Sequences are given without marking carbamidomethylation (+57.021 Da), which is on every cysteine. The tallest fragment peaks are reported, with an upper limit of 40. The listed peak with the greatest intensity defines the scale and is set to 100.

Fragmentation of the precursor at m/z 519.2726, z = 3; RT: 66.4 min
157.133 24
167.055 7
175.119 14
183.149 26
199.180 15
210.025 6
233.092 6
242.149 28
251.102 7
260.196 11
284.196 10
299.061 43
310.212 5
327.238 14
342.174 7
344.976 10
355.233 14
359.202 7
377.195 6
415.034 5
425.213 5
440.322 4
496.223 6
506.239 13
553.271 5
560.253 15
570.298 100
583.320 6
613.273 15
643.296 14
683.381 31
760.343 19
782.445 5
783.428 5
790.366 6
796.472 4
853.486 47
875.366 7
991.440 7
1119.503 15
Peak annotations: y1 at 175.12, y3 at 377.20, y4 at 506.24, y5 at 643.30, y6 at 790.37, y8 at 991.44, y8++ at 496.22, y10 at 1119.50, y10++ at 560.25, a2 at 199.18
Best match: ILPIGASNFHEAMR (99%)
Modifications: none | Chemical formula: C69H110N20O19S | Matched intensity: 19% | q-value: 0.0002 | Termini: one end was not made by the enzyme | Residues whose order the peaks leave open: I1-I4, G5-A6, S7-N8, A12-M13

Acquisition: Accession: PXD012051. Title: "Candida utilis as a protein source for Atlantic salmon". The sample is from Salmo salar. Experimental condition: material: blood plasma. Digestion enzyme: trypsin. Spectrometer: Q Exactive.